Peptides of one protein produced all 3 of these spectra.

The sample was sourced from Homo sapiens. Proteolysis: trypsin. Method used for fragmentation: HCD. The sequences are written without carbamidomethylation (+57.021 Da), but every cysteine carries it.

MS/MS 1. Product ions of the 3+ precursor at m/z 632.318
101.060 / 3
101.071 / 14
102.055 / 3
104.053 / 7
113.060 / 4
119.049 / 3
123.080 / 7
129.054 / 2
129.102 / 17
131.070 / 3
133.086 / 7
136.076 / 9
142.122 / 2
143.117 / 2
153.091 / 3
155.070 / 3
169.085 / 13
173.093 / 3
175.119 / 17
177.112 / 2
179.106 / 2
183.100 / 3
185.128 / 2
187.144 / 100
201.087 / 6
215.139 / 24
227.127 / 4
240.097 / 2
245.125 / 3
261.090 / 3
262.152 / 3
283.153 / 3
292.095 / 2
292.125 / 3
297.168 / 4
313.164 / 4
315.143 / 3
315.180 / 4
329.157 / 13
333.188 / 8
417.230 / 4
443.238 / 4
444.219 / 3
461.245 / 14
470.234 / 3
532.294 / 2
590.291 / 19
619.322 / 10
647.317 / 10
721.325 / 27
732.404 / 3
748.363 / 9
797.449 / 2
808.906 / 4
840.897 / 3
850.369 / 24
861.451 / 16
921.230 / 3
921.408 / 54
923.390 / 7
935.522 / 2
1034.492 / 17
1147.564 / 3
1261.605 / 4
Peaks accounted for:
ion	m/z
y1 +R	175.119
y2 +S	262.152
y3 +A	333.188
y4 +Q	461.245
y5 +E	590.291
y6 +M	721.325
y7 +E	850.369
y8 +A	921.408
y9 +I	1034.492
y10 +I	1147.564
y11 +N	1261.605
y15++	840.897
b2 +TI	215.139
b7	748.363
b8 +I	861.451
y2-NH3	245.125
y3-H2O	315.180
y4-H2O	443.238
y4-NH3	444.219
y15-CH4SO++	808.906
b8-CH4SO	797.449
a2	187.144
int(AE-CO)	173.093
int(IA)	185.128
int(AE)	201.087
int(EM)	261.090
int(SGM[+15.9949])	292.095
Q immonium	101.071
E immonium	102.055
M immonium	104.053
Match: TISGM[+15.9949]KNIIAEMEQASR - 99%

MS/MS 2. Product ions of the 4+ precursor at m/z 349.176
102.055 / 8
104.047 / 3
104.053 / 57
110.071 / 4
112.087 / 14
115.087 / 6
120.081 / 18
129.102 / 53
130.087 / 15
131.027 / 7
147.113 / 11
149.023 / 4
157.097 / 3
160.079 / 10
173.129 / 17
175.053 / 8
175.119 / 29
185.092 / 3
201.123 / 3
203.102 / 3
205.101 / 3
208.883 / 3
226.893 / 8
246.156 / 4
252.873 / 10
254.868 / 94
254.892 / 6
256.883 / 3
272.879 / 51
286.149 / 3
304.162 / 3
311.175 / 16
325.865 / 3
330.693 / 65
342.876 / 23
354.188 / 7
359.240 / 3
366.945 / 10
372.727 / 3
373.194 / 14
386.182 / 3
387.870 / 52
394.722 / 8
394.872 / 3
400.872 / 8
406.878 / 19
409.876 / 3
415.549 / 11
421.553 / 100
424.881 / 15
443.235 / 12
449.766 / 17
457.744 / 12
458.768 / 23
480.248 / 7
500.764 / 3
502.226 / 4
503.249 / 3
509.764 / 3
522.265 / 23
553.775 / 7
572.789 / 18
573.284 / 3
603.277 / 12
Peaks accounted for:
ion	m/z
y1 +R	175.119
y2 +E	304.162
y5++ +SLR	330.693
y7+++ +RD	311.175
y8+++ +E	354.188
y9+++ +T	387.870
y10+++ +T	421.553
y2-H2O	286.149
y3-NH3	443.235
y7-NH3++	457.744
y8-NH3++	522.265
y9-NH3++	572.789
a2	205.101
int(SL-CO)	173.129
int(TT-H2O)	185.092
int(SL)	201.123
int(TT)	203.102
int(TERD)	502.226
E immonium	102.055
M immonium	104.053
R-NH3 immonium	112.087
Match: MTTERDSLRER - 99%

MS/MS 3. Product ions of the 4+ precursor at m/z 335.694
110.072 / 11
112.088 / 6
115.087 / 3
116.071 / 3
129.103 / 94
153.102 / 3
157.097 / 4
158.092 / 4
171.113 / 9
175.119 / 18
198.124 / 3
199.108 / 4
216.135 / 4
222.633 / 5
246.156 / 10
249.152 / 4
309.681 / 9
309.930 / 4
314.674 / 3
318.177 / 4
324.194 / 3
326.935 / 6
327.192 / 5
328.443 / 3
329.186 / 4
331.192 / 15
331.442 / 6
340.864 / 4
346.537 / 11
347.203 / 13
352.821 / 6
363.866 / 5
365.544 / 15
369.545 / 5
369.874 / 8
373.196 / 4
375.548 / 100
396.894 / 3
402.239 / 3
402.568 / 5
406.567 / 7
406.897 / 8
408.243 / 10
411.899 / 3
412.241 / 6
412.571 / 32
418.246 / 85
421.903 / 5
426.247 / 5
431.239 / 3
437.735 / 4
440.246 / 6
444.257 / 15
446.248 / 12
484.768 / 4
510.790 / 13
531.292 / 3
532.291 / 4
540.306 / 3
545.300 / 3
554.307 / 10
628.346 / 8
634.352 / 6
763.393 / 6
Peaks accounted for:
ion	m/z
y1 +R	175.119
y2 +A	246.156
y3 +T	347.203
y4 +P	444.257
y4++	222.633
y5 +S	531.292
y6 +P	628.346
y6++	314.674
y9+++ +PRR	346.537
y10+++ +S	375.548
y11+++ +K	418.246
b2 +SK	216.135
b10+++	365.544
y1-NH3	158.092
y4-H2O	426.247
y9-NH3++	510.790
y10-NH3++	554.307
b2-H2O	198.124
b2-NH3	199.108
b8-NH3++	440.246
parent-H2O++++	331.192
parent-NH3++++	331.442
R-NH3 immonium	112.088
Match: SKSPRRPSPTAR - 99%

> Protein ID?
Testis-specific gene 10 protein (TSGA10, Q9BZW7).

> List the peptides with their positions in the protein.
SKSPRRPSPTAR (6-17), MTTERDSLRER (115-125), TISGMKNIIAEMEQASR (297-313).

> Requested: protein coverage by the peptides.
6%, that is 40 of 698 residues.